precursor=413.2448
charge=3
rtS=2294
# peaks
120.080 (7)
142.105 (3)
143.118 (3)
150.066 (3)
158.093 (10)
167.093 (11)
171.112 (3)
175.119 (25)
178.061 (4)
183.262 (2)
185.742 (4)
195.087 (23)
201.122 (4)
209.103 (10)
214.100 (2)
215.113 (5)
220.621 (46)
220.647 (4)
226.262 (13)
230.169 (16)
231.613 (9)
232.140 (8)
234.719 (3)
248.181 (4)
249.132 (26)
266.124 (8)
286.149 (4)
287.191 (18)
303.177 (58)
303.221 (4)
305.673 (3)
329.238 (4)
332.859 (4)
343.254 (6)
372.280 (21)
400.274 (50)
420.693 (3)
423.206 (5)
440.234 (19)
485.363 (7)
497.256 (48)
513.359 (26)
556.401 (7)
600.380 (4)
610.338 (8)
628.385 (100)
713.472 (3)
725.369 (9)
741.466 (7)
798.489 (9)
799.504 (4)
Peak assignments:
* 175.12 = y1 +R
* 232.14 = y2 +G
* 303.18 = y3 +A
* 440.23 = y4 +H
* 220.62 = y4²⁺
* 497.26 = y5 +G
* 249.13 = y5²⁺
* 610.34 = y6 +L
* 305.67 = y6²⁺
* 725.37 = y7 +D
* 287.19 = b1 +(tmt)-G
* 400.27 = b2 +L
* 513.36 = b3 +L
* 628.39 = b4 +D
* 741.47 = b5 +L
* 798.49 = b6 +G
* 158.09 = y1-NH3
* 215.11 = y2-NH3
* 286.15 = y3-NH3
* 423.21 = y4-NH3
* 372.28 = a2
* 485.36 = a3
* 713.47 = a5
* 143.12 = int(LG-CO)
* 167.09 = int(GH-CO)
* 171.11 = int(LG)
* 195.09 = int(GH)
* 209.10 = int(HA)
* 266.12 = int(GHA)
* 230.17 = cleaved tag
Best match: (tmt)-GLLDLGHAGR (99%)
Precursor mass error: -1.3 ppm | Intensity explained: 86% | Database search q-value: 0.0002 | Protein match: Germinal-center associated nuclear protein (MCM3AP, O60318) | Position in protein: 1295-1304 | Species: Homo sapiens

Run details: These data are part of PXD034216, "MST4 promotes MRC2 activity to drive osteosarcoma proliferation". The sample was obtained from Homo sapiens. Proteins were subjected to digestion with trypsin. Acquired on Orbitrap Fusion with HCD.